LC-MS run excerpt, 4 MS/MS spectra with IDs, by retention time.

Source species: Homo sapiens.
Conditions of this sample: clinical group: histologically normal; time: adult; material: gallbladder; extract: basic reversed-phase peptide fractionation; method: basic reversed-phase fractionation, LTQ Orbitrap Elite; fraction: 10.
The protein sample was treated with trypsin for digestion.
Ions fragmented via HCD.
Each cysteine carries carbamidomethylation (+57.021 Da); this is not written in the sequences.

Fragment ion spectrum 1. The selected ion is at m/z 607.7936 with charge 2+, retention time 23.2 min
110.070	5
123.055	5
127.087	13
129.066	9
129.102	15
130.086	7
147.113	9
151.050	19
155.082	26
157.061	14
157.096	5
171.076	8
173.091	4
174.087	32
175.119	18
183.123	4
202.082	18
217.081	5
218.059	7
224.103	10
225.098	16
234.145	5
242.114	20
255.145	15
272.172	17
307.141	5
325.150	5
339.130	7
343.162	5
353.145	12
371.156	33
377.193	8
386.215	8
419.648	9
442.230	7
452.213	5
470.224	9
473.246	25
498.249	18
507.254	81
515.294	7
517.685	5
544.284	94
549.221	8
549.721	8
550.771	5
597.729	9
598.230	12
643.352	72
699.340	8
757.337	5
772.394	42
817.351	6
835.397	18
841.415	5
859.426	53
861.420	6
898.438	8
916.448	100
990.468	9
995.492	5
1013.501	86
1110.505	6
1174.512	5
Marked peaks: internal PG-CO (127.087) | internal PG (155.082) | a2 (174.087) | y1 (175.119) | b2 (202.082) | internal SQ[Deamidated] (217.081) | internal SPG-H2O (224.103) | internal SPG (242.114) | y2-NH3 (255.145) | y2 (272.172) | b4-NH3 (339.130) | internal PGSQ[Deamidated] (371.156) | y3 (386.215) | internal PGSQ[Deamidated]V (470.224) | y4 (473.246) | y10-H2O++ (498.249) | y10++ (507.254) | y5 (544.284) | y11++ (550.771) | y6 (643.352) | y7 (772.394) | y8-H2O (841.415) | y8 (859.426) | y9-H2O (898.438) | y9 (916.448) | y10-H2O (995.492) | y10 (1013.501)
Putative peptide: NSPGSQ[Deamidated]VASNPR (confidence 99%)
Modified residues: deamidation on Q6 | Error: +3.2 ppm | Cleavages seen: 11 of 11 | Taxon: Homo sapiens | Stretches of unproven order: none

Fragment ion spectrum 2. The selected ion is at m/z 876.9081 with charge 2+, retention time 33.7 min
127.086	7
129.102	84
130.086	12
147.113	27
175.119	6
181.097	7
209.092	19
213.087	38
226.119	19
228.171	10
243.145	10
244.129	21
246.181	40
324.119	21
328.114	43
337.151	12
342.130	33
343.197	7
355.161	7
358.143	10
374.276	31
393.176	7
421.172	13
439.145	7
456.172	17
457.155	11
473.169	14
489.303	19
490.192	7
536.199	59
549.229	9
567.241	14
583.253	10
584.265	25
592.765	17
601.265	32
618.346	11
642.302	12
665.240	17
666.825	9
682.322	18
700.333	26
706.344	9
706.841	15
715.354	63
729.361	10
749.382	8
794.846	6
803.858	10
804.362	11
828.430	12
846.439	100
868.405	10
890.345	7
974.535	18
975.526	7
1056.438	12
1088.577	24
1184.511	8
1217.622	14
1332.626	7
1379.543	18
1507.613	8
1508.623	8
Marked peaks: y1-H2O (129.102) | y1-NH3 (130.086) | y1 (147.113) | a2 (181.097) | b2 (209.092) | internal PD (213.087) | y2-H2O (228.171) | internal NK (243.145) | internal DK (244.129) | y2 (246.181) | b3 (324.119) | internal DPD (328.114) | internal PDE (342.130) | internal DKV (343.197) | internal PME (358.143) | y3 (374.276) | a4 (393.176) | b4 (421.172) | internal PDEN (456.172) | internal DPDE (457.155) | internal PMED (473.169) | y4 (489.303) | b5 (536.199) | internal PDENK (584.265) | internal PMEDK (601.265) | y5 (618.346) | b6 (665.240) | y11++ (666.825) | internal PMEDKV (700.333) | y12-H2O++ (706.344) | y12-NH3++ (706.841) | y12++ (715.354) | y6 (749.382) | b14-H2O++ (794.846) | b14++ (803.858) | b14++ isotope (804.362) | y7-H2O (828.430) | y7 (846.439) | b8-NH3 (890.345) | y8 (974.535) | y9 (1088.577) | y10 (1217.622) | b12 (1379.543)
Putative peptide: [Gln->pyro-Glu]-QPDPDENKPMEDKVK (confidence 99%)
Modified residues: cyclisation to pyroglutamate on the N-terminus | Error: -1.1 ppm | Cleavages seen: 13 of 14 | Taxon: Homo sapiens | Stretches of unproven order: Q1-P2

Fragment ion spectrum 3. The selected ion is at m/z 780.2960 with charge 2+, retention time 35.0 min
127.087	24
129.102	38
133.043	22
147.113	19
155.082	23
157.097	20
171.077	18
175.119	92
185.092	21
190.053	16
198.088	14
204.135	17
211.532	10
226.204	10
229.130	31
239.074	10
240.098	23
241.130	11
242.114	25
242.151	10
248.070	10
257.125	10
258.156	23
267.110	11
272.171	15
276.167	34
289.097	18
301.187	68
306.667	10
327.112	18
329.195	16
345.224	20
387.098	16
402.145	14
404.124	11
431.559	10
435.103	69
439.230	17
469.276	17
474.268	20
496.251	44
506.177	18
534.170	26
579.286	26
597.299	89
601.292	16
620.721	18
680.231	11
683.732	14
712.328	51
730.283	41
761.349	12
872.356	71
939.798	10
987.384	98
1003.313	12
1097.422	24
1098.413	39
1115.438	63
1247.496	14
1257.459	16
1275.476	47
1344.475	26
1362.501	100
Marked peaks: C(cam) immonium (133.043) | internal PS-CO (157.097) | y1 (175.119) | internal PS (185.092) | b2 (198.088) | internal SC (248.070) | a3 (257.125) | y2-H2O (258.156) | b3-H2O (267.110) | y2 (276.167) | internal CQ (289.097) | internal CQD (404.124) | y3 (439.230) | y4 (496.251) | y5-H2O (579.286) | y5 (597.299) | y6 (712.328) | y12++ (730.283) | y7 (872.356) | y8 (987.384) | y9-NH3 (1098.413) | y9 (1115.438) | y10-H2O (1257.459) | y10 (1275.476) | y11 (1362.501)
Putative peptide: [Carbamyl]-GPSCQDCDTGYTR (confidence 99%)
Modified residues: carbamylation on the N-terminus | Error: -0.1 ppm | Cleavages seen: 12 of 12 | Taxon: Homo sapiens | Stretches of unproven order: none

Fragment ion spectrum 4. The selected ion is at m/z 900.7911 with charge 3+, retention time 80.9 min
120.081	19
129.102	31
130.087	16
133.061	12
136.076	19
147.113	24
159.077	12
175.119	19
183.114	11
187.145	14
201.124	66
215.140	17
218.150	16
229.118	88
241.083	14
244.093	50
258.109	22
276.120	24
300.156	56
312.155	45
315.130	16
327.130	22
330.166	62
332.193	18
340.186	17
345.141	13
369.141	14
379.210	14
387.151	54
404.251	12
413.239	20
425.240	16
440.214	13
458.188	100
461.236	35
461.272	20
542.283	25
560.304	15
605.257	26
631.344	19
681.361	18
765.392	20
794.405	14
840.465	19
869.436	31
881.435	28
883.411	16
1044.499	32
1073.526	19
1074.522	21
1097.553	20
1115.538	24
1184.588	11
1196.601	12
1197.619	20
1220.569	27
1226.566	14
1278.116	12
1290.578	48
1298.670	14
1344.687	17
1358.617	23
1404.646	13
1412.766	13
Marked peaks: F immonium (120.081) | y1-H2O (129.102) | y1-NH3 (130.087) | Y immonium (136.076) | y1 (147.113) | a2 (201.124) | b2 (229.118) | internal DAA (258.109) | b3 (300.156) | internal PLE (340.186) | internal DAAS (345.141) | y4 (404.251) | b5-H2O (440.214) | y5 (461.272) | y7 (681.361) | y9 (869.436) | y11 (1073.526) | y11 isotope (1074.522) | b11 (1184.588) | y13 (1290.578)
Putative peptide: IDAASPLEKVCLIGCGFSTGYGSAVK (confidence 90%)
Modified residues: only the fixed ones | Error: +8.0 ppm | Cleavages seen: 10 of 25 | Taxon: Homo sapiens | Stretches of unproven order: I1-D2, A4-C11, G14-C15, G16-F17, S18-T19, G20-Y21, S23-V25